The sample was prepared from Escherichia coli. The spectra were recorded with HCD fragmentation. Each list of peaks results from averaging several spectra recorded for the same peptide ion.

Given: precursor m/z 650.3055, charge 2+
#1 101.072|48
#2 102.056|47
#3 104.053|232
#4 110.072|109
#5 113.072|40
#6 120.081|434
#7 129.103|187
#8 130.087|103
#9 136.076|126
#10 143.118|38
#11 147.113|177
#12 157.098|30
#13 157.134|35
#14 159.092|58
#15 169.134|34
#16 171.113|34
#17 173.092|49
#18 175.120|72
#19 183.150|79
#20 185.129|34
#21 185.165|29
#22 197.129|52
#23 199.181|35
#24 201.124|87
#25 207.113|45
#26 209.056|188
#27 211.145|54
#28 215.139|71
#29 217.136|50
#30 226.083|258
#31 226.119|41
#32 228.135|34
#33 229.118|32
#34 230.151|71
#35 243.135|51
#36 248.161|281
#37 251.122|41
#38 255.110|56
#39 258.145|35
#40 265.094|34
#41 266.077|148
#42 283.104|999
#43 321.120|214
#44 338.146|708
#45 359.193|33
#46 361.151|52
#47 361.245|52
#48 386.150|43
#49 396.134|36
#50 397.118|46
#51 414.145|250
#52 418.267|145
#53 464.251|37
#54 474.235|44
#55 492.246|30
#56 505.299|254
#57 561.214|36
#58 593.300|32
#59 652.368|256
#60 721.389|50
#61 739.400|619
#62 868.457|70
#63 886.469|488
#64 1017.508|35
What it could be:
- Q(pyro)NGMFSFSGLTK [almost certain, 99%]
Mods: cyclisation to pyroglutamate on Q1
Backbone bonds with an ion: 10 of 11
Source protein: Aspartate aminotransferase (aspC, P00509)
Position in protein: 344-355
Protein's organism: Escherichia coli
Fragment ions:
m/z 147.11: y1
m/z 248.16: y2
m/z 361.25: y3
m/z 418.27: y4
m/z 505.30: y5
m/z 652.37: y6
m/z 739.40: y7
m/z 886.47: y8
m/z 1017.51: y9
m/z 226.08: b2
m/z 283.10: b3
m/z 414.15: b4
m/z 561.21: b5
m/z 129.10: y1-H2O
m/z 130.09: y1-NH3
m/z 230.15: y2-H2O
m/z 721.39: y7-H2O
m/z 868.46: y8-H2O
m/z 209.06: b2-NH3
m/z 265.09: b3-H2O
m/z 266.08: b3-NH3
m/z 396.13: b4-H2O
m/z 397.12: b4-NH3
m/z 255.11: a3
m/z 386.15: a4
m/z 143.12: int GL-CO
m/z 171.11: int GL
m/z 197.13: int LT-H2O
m/z 215.14: int LT
m/z 258.15: int SGL
m/z 359.19: int SGLT
m/z 104.05: imm M
m/z 120.08: imm F